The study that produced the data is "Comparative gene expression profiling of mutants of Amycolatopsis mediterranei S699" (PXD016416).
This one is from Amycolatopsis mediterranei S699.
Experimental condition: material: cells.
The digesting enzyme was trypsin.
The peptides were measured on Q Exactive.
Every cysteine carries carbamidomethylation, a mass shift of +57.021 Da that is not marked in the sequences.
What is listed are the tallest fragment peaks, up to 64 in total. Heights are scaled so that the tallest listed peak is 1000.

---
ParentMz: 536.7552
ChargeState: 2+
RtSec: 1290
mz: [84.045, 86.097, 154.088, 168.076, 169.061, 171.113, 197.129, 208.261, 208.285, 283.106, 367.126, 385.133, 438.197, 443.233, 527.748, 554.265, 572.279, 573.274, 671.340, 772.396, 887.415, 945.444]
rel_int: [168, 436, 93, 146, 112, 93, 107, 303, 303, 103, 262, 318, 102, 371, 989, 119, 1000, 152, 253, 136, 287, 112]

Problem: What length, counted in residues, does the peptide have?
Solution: Length: 10 residues.

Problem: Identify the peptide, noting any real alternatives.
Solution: QGDTVENGPR
Estimated probability: 99%

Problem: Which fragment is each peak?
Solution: 84.045: Imm-E-H2O | 168.076: b2-H2O+ | 169.061: b2-NH3+ | 283.106: b3-H2O+ | 385.133: b4-NH3+ | 443.233: y4+ | 527.748: precursor-H2O++ | 554.265: y5-H2O+ | 572.279: y5+ | 671.340: y6+ | 772.396: y7+ | 887.415: y8+